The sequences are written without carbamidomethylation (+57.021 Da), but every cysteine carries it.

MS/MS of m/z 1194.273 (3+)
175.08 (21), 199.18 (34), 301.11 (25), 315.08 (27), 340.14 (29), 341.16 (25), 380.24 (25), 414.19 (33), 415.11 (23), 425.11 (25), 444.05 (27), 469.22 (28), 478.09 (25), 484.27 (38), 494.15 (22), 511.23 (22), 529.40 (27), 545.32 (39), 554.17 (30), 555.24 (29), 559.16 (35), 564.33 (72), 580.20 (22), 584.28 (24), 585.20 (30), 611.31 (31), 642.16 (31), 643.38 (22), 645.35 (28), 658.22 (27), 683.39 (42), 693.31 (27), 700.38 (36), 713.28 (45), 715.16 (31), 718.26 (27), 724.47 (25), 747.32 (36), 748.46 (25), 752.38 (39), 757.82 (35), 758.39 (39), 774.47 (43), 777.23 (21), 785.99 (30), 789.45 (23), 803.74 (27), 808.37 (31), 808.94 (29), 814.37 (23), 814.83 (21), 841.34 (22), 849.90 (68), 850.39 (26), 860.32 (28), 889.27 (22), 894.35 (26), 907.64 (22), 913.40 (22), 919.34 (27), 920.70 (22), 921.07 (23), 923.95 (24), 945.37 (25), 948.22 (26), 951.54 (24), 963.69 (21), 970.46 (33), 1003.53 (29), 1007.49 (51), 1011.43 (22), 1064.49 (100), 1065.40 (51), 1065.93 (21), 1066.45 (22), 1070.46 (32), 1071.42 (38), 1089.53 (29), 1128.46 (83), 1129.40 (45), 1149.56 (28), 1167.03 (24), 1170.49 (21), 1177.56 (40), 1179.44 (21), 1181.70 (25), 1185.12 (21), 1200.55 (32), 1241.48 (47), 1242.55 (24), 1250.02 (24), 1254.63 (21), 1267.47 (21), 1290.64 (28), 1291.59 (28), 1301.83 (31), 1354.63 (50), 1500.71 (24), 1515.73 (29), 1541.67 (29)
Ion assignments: {"175.08": "y_1 +R", "1071.42": "y_10", "1128.46": "y_11 +G", "1241.48": "y_12 +I", "1354.63": "y_13 +I", "340.14": "b_3 +LLL", "484.27": "b_5 +SG", "1070.46": "b_11", "921.07": "b_19 2+", "1064.49": "b_22 2+ +SEA", "1170.49": "b_24 2+ +VI", "199.18": "a_2", "1129.40": "y_11 isotope", "1242.55": "y_12 isotope"}
Call: LLLSGAGEVTETDIDLAAASEAVIIGFNTTM(+15.99)ASGAR - 90%
Mods: oxidation on M31
Cleavages seen: 10 of 35
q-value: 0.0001
Protein: Translation initiation factor IF-2 (infB, Q10XM3)
Position in protein: 889-924
Observed mass: 3579.797 Da
Residues the ladder does not order: S4-G5, A6-E11, T12-A19, S20-A22, F27-A35

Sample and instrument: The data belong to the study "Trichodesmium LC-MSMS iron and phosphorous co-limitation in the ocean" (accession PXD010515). Material from Trichodesmium erythraeum IMS101 was analysed. Conditions of this sample: strain: IMS101. Cleaved with trypsin. These spectra were measured on Orbitrap Fusion. Low-resolution MS/MS; allow 0.5 m/z on fragment masses.